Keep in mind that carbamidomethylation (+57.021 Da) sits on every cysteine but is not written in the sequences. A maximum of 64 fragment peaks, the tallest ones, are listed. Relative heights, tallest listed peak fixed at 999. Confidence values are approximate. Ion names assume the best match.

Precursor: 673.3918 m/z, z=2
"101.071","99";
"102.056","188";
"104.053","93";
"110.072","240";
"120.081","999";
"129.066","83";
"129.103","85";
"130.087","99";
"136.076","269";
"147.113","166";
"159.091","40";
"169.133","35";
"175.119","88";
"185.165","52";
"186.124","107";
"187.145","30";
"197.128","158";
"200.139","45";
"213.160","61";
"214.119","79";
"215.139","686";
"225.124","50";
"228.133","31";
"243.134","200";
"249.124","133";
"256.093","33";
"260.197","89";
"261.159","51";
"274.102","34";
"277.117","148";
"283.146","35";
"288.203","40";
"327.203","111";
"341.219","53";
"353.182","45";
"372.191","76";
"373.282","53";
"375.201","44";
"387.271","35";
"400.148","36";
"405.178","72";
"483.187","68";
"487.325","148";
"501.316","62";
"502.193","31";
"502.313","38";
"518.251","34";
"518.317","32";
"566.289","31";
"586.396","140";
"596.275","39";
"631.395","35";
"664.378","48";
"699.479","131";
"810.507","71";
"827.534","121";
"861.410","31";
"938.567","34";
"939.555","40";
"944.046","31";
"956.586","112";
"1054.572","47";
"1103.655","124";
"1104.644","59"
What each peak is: 147.113 (y1), 260.197 (y2), 373.282 (y3), 487.325 (y4), 586.396 (y5), 699.479 (y6), 827.534 (y7), 956.586 (y8), 1103.655 (y9), 243.134 (b2), 129.103 (y1-H2O), 130.087 (y1-NH3), 810.507 (y7-NH3), 938.567 (y8-H2O), 939.555 (y8-NH3), 225.124 (b2-H2O), 372.191 (b3-H2O), 102.056 (a1), 215.139 (a2), 185.165 (int. LV-CO), 186.124 (int. VN-CO), 200.139 (int. NL-CO), 213.160 (int. LV), 214.119 (int. VN), 228.133 (int. NL), 249.124 (int. FE-CO), 261.159 (int. IF), 277.117 (int. FE), 327.203 (int. LVN), 341.219 (int. QLV), 405.178 (int. FEQ), 101.071 (Q immonium), 120.081 (F immonium)
Best candidate: EIFEQLVNLLK
How sure: secure
Competing matches: none
Modifications: none
Formula: C63H104N14O18
Theoretical neutral mass: 1344.7653 Da
Precursor mass error: +2.8 ppm
Matched intensity: 71%
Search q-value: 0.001
Residues whose order the peaks leave open: E1-I2

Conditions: Proteolysis was carried out with trypsin. Acquired with HCD fragmentation.